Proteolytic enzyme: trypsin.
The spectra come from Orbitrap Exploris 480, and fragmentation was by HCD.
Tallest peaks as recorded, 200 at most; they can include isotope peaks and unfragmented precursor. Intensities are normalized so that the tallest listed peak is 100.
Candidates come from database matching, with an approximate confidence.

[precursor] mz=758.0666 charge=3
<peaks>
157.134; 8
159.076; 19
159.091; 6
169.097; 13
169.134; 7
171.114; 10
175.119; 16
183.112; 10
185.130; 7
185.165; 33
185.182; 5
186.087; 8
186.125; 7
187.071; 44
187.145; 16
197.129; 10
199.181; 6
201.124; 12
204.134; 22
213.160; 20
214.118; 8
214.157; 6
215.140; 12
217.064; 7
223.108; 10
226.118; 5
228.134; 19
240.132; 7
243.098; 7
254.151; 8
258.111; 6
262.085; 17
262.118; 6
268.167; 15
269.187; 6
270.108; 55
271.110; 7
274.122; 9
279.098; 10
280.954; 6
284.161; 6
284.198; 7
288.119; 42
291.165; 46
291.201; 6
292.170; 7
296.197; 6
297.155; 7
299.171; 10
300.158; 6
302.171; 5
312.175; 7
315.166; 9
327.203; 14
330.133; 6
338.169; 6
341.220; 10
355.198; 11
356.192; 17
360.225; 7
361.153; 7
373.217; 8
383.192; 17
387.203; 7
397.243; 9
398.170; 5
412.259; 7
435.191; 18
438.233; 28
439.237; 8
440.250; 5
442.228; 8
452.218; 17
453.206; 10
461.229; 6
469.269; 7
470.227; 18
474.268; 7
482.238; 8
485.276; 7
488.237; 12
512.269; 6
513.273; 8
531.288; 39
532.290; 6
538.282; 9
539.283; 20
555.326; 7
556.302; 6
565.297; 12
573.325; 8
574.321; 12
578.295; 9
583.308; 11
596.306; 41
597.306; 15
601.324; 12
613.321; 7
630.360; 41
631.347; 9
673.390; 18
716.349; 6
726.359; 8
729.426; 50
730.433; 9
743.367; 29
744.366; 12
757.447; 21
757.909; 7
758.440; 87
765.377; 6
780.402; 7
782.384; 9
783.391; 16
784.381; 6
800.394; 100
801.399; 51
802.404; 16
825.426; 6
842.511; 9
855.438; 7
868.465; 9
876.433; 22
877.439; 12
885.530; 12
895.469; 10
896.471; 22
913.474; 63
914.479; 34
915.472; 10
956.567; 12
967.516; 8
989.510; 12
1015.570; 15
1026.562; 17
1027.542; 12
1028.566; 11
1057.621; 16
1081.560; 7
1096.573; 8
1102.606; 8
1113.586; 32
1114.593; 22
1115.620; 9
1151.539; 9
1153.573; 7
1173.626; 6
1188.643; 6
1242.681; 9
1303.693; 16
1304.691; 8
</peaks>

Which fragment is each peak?
175.119	y1 +R
373.217	y3 +PT
474.268	y4 +T
531.288	y5 +G
630.360	y6 +V
729.426	y7 +V
842.511	y8 +I
1028.566	y10 +DA
169.097	b2 +AP
268.167	b3 +V
440.250	b5 +AT
783.391	b8 +VED
896.471	b9 +L
967.516	b10 +A
1081.560	b11 +N
356.192	y3-NH3
513.273	y5-H2O
613.321	y6-NH3
1173.626	y11-H2O
765.377	b8-H2O
412.259	a5
532.290	y5 13C
730.433	y7 13C

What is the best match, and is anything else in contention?
APVATVEDLANYDAIVVGTPTR - secure, 99%

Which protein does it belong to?
NAD(P)H dehydrogenase (quinone) (Rmet_4096, Q1LFW3), residues 58 to 79.

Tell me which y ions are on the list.
y1, y3, y4, y5, y6, y7, y8 and y10.

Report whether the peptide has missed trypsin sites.
None.

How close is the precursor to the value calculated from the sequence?
The mass error is +1.4 ppm, as the calculated m/z is 758.0655.